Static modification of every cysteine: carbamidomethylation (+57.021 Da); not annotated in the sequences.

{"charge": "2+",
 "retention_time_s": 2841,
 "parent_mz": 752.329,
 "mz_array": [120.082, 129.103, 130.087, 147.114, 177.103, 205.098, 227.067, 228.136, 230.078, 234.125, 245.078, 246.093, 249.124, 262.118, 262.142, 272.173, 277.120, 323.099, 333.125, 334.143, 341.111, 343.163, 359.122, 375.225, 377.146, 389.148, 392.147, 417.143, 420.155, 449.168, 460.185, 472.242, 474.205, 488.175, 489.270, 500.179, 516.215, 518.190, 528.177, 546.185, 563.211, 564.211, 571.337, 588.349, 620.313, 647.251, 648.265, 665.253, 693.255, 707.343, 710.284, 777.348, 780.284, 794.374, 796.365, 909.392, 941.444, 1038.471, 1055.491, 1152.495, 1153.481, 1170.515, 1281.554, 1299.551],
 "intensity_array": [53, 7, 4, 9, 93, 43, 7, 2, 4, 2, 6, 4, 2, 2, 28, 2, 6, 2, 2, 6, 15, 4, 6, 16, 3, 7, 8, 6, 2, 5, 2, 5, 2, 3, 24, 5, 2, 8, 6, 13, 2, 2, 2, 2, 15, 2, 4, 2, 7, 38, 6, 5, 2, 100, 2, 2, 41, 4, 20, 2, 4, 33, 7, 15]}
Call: GFEDNFSSMNLDK (prob. 0.99)
Chemical formula: C64H94N16O24S; Bond coverage: 11 of 12; From protein: Inositol polyphosphate 5-phosphatase OCRL (OCRL, Q01968); Location: 150-162; Species: Homo sapiens; Observed mass: 1502.643 Da; Residues whose order the peaks leave open: G1-F2
Fragment matches: [(794.374, "y7"), (177.103, "a2"), (120.082, "immonium F"), (205.098, "b2"), (941.444, "y8"), (707.343, "y6"), (1170.515, "y10"), (262.142, "y2"), (489.270, "y4"), (1055.491, "y9"), (375.225, "y3"), (620.313, "y5"), (341.111, "int(EDN-H2O)"), (1299.551, "y11"), (546.185, "b5-NH3"), (147.114, "y1"), (392.147, "int(FED)"), (227.067, "int(ED-H2O)"), (1281.554, "y11-H2O"), (693.255, "b6-NH3"), (129.103, "y1-H2O"), (245.078, "int(ED)"), (359.122, "int(EDN)"), (334.143, "b3"), (710.284, "b6"), (277.120, "int(FE)"), (449.168, "b4"), (472.242, "y4-NH3"), (777.348, "y7-NH3"), (246.093, "int(MN)"), (130.087, "y1-NH3"), (230.078, "int(DN)"), (1038.471, "y9-NH3"), (343.163, "int(NLD)"), (1153.481, "y10-NH3"), (377.146, "int(DNF)"), (1152.495, "y10-H2O"), (474.205, "int(MNLD)"), (228.136, "int(NL)"), (420.155, "int(SSMN)"), (262.118, "int(NF)"), (333.125, "int(SMN)"), (234.125, "int(NF-CO)"), (249.124, "int(FE-CO)"), (780.284, "b7-NH3"), (563.211, "b5")]

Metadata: Species of origin: Homo sapiens. Frag. method: HCD.